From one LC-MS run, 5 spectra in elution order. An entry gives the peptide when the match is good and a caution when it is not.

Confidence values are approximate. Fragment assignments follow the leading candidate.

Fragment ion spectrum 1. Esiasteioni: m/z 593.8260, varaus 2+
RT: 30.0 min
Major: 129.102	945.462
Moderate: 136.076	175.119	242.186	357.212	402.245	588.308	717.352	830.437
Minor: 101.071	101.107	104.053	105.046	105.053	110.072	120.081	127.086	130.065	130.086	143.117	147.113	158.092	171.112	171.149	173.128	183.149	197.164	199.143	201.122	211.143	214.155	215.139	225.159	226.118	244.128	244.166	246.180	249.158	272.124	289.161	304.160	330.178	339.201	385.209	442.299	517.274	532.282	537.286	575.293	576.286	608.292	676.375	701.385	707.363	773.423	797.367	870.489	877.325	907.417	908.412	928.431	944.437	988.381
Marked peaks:
101.071  Imm-Q
101.107  Imm-K
158.092  y1-NH3+
175.119  y1+
225.159  b2-NH3+
242.186  b2+
339.201  b3-H2O+
357.212  b3+
537.286  y9++
588.308  y5+
830.437  y7+
928.431  y8-NH3+
945.462  y8+
Proposed sequence: IKN(+0.98)ELQDLGR, more likely than not

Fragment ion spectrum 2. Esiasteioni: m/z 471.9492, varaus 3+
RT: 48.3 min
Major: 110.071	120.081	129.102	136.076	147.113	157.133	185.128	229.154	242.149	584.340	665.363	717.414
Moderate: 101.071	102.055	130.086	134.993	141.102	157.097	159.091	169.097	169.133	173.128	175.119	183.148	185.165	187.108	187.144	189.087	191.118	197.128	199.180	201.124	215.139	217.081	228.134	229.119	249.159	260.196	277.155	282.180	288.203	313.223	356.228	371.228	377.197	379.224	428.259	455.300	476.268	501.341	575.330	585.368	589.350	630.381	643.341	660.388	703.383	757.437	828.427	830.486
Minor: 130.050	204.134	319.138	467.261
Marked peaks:
101.071  a1+
129.102  y1-H2O+
130.086  y1-NH3+
147.113  y1+
201.124  y2-NH3+
242.149  b2+
313.223  a3+
584.340  b5+
717.414  y7+
Proposed sequence: QLVN(+0.98)KLALDSIAK, about even; or INKLELENSILK, less likely; or Q(+0.98)LVNKLALDSIAK, less likely

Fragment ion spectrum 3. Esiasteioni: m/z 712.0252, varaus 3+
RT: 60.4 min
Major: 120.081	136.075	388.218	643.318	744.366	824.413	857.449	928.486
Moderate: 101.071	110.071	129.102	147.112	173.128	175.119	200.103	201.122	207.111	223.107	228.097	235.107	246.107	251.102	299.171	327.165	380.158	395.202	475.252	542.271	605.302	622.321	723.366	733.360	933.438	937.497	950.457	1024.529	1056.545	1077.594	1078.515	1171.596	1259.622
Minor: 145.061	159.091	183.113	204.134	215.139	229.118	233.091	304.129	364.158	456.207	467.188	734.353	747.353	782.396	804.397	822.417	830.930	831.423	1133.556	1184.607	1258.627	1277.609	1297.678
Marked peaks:
101.071  Imm-Q
129.102  y1-H2O+
147.112  y1+
173.128  a2+
183.113  b2-H2O+
201.122  b2+
744.366  y6-H2O+
1277.609  y13+
Proposed sequence: ISERLEEAGGATSAQIEMNK, about even

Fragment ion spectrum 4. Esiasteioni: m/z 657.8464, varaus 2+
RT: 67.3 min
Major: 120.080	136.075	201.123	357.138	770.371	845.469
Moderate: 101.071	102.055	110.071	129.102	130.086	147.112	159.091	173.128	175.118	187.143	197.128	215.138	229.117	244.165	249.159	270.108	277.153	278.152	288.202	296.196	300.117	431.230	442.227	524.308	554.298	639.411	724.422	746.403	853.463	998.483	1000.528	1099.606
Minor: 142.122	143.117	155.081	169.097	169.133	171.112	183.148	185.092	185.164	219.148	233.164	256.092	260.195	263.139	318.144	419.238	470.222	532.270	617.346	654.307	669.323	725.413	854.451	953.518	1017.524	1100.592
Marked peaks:
102.055  Imm-E
175.118  y1+
185.092  b2+
288.202  y2+
300.117  b3+
357.138  b4+
532.270  y4+
746.403  y6+
Proposed sequence: (+26.02)-TGDGVITIEDLR, less likely; or (+26.02)-TGDGIVTIEDLR, less likely
These differ by one swap of neighbours.

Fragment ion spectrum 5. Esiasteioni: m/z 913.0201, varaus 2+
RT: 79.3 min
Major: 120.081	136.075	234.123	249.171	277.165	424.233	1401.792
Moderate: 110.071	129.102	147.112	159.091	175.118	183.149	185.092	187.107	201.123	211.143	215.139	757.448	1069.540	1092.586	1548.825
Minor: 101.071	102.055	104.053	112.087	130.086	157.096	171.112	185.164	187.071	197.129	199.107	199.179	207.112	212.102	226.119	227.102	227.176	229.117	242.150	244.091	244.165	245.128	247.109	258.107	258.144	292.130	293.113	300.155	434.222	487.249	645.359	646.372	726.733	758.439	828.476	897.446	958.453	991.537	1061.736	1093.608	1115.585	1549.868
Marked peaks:
102.055  Imm-E
110.071  Imm-H
120.081  Imm-F
129.102  y1-H2O+
130.086  y1-NH3+
136.075  Imm-Y
147.112  y1+
183.149  int PL-CO
199.179  int II-CO
201.123  int VT
211.143  int PL
227.176  int II
245.128  int FP
249.171  a2+
258.144  y2-H2O+
277.165  b2+
424.233  b3+
434.222  y4+
645.359  int PLVTYA
757.448  y7+
828.476  y8+
991.537  y9+
1092.586  y10+
1401.792  y13+
1549.868  b14+
Proposed sequence: (+26.02)-IHFPLVTYAPIISAEK, highly likely
Mods: an acetaldehyde adduct on the N-terminus
Theoretical neutral mass: 1824.0186 Da
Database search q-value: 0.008
Order taken from the database: I1-H2, P4-V6, P10-I12, S13-A14

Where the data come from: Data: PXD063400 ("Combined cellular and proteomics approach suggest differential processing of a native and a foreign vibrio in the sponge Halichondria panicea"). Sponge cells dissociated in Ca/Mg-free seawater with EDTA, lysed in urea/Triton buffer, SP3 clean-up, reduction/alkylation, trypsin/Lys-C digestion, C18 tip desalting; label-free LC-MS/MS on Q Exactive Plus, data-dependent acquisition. Enzymatic digestion was performed using trypsin. Tandem mass spectra were obtained on Q Exactive Plus by means of HCD fragmentation.